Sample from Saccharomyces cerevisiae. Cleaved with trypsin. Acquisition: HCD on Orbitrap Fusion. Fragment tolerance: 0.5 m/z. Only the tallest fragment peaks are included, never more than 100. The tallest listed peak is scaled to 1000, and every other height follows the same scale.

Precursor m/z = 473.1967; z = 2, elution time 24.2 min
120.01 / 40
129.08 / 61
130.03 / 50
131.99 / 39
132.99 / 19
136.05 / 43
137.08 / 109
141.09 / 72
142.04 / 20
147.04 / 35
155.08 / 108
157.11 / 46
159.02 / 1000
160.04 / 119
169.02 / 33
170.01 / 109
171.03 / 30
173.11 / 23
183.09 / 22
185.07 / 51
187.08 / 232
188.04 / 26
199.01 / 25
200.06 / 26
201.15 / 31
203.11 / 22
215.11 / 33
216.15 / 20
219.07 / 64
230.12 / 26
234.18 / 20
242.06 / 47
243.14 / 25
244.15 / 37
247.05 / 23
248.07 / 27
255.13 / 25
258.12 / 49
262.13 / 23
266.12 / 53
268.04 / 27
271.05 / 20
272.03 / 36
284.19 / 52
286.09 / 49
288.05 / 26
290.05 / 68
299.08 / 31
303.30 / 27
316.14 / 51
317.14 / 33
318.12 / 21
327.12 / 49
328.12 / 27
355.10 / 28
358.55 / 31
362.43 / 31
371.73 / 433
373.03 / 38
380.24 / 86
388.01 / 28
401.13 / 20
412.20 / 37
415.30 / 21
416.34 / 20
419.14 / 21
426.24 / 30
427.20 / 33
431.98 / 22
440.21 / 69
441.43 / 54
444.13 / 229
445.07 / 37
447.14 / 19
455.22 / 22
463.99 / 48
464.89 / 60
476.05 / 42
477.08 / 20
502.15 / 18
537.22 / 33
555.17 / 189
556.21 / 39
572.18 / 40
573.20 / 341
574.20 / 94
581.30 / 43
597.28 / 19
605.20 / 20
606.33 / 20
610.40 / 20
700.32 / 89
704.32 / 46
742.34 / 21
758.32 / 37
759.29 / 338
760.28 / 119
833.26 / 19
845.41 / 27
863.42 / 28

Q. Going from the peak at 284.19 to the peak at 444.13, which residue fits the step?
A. Measured gap 159.94 versus residue mass 160.03: a match to cysteine (C) with carbamidomethylation.

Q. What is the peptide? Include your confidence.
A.
#1 DAWEC[+57.0215]EK[+8.0142] [very strong]

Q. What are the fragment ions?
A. y1-18 (137.08), y1 (155.08), b2-18 (169.02), b2-17 (170.01), b2 (187.08), y2-18 (266.12), y2 (284.19), b3-18 (355.10), b3 (373.03), y5^2 (380.24), y3 (444.13), y3 M+1 (445.07), b4 (502.15), y4-18 (555.17), y4 (573.20), y4 M+1 (574.20), y5 (759.29), y5 M+1 (760.28)

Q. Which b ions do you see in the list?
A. b2, b3 and b4.

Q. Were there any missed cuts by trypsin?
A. Missed cleavages: none.